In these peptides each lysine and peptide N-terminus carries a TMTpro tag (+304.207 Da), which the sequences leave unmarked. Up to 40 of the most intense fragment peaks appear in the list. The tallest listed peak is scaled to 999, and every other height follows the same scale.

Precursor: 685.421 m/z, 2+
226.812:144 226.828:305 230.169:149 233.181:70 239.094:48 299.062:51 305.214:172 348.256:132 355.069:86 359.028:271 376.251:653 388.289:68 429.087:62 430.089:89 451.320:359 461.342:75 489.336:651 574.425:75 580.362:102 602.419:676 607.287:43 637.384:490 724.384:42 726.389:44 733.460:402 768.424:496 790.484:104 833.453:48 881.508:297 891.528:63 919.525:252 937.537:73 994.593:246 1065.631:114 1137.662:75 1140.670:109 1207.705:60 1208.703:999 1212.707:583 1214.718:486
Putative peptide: ALLMGEK (very strong, 99%)
PTMs: only the fixed ones
Calculated mass: 1368.8296 Da
Share of listed intensity explained: 57%
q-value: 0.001
Measured neutral mass: 1368.827 Da
Peaks accounted for:
* 305.214 = whole tag
* 348.256 = a1
* 376.251 = b1
* 451.320 = y1
* 461.342 = a2
* 489.336 = b2
* 574.425 = a3
* 580.362 = y2
* 602.419 = b3
* 637.384 = y3
* 733.460 = b4
* 768.424 = y4
* 790.484 = b5
* 881.508 = y5
* 891.528 = a6
* 919.525 = b6
* 994.593 = y6

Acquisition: Proteins were proteolysed with trypsin. Note that the instrument was Orbitrap Fusion Lumos.